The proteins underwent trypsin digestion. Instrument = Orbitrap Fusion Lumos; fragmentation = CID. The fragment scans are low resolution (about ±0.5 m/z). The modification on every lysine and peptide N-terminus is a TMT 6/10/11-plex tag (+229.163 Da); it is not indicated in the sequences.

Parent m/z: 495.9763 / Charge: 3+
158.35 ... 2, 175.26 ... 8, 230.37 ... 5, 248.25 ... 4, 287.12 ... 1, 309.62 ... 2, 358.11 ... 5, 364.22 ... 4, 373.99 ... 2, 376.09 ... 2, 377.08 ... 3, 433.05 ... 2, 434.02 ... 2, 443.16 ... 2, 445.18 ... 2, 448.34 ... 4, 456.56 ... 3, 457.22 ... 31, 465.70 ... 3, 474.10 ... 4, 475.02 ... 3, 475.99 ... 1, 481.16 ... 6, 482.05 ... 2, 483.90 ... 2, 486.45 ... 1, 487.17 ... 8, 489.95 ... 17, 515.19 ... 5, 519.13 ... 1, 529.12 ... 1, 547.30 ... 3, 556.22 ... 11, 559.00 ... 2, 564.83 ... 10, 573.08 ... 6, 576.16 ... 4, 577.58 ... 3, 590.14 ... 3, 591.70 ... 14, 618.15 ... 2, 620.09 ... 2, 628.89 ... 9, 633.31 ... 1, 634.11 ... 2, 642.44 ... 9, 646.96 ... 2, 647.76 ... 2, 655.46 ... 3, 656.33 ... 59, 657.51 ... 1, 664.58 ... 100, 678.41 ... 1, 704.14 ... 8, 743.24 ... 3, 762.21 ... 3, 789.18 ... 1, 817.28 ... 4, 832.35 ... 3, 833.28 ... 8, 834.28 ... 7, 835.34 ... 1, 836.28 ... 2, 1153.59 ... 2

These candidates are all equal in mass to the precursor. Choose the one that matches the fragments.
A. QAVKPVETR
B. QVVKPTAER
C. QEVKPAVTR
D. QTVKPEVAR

Best fit: B
Counting the matched b and y ions gives 6 for A, 12 for B, 6 for C and 5 for D.

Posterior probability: 99%
Fragment matches: 573.08 (y5), 465.70 (y6++), 515.19 (y7++), 564.83 (y8++), 591.70 (b7++), 656.33 (b8++), 448.34 (b4-H2O++), 547.30 (b6-H2O++), 457.22 (b2 or b4++), 489.95 (precursor-H2O+++)